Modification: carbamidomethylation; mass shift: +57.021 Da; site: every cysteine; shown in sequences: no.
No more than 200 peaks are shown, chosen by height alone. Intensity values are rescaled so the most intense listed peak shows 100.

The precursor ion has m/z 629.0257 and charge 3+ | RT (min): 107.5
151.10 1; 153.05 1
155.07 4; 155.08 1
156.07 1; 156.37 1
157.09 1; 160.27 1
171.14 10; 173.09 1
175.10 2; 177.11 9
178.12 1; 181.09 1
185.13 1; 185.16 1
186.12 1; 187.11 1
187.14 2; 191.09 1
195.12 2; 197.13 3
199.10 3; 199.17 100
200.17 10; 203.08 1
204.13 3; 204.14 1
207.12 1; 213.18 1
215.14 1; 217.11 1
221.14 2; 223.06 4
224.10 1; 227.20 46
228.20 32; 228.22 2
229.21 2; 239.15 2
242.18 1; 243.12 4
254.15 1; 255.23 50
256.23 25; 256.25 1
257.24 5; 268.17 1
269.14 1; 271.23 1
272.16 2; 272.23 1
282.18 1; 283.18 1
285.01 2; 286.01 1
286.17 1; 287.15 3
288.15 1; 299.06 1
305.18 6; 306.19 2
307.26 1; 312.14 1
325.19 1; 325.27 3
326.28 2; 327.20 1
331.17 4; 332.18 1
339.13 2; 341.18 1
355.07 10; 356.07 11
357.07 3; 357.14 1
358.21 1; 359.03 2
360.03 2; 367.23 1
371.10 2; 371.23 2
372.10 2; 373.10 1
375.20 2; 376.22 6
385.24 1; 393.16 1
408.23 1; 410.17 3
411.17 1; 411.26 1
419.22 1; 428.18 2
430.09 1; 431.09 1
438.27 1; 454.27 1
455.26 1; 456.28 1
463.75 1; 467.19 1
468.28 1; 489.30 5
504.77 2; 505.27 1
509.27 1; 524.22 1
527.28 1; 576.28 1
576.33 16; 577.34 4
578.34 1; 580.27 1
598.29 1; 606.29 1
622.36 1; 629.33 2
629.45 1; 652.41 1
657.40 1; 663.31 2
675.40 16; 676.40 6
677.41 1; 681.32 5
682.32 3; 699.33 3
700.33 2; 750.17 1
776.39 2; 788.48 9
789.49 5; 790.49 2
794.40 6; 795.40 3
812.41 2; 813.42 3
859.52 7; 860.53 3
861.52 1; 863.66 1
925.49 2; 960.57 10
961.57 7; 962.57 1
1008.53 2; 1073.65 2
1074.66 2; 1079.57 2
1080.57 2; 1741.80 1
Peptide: DGPSAGITIITALVSLATGK - 0.99
Mods: none | Calculated mass: 1884.0568 Da | Backbone bonds with an ion: 14 of 19 | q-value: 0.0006 | Organism: Drosophila melanogaster | Neutral mass: 1884.055 Da
Peak annotations:
y2 204.13
y3 305.18
y4 376.22
y5 489.30
y6 576.33
y7 675.40
y8 788.48
y9 859.52
y10 960.57
y11 1073.65
b4 357.14
b5 428.18
b7 598.29
b8 699.33
b9 812.41
b10 925.49
y2-H2O 186.12
y2-NH3 187.11
y4-H2O 358.21
y7-H2O 657.40
b4-H2O 339.13
b5-H2O 410.17
b6-H2O 467.19
b7-H2O 580.27
b8-H2O 681.32
b9-H2O 794.40
b11-H2O 1008.53
b12-H2O 1079.57
int(GIT-H2O) 254.15
int(ITA-H2O) 268.17
int(GIT) 272.16
int(ITA) 286.17
int(ALVS) 371.23
int(GITI) 385.24
int(PSAGIT) 527.28
y3 isotope 306.19
b5-H2O isotope 411.17
y6 isotope 577.34
y6 2nd isotope 578.34
y7 isotope 676.40
y7 2nd isotope 677.41
b8-H2O isotope 682.32
b8 isotope 700.33
y8 isotope 789.49
y8 2nd isotope 790.49
b9-H2O isotope 795.40
y9 isotope 860.53
y9 2nd isotope 861.52
y10 isotope 961.57
y10 2nd isotope 962.57
y11 isotope 1074.66
b12-H2O isotope 1080.57

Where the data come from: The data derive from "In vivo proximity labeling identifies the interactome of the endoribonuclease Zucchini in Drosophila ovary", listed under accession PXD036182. The sample material stems from Drosophila melanogaster. Conditions of this sample: material: ovary; genotype: transgenic Zucchini-TurboID; treatment: bait: Zucchini-TurboID; extract: streptavidin-enriched biotinylated peptides. Protein cleavage by trypsin. Spectra were recorded on Orbitrap Eclipse using HCD fragmentation.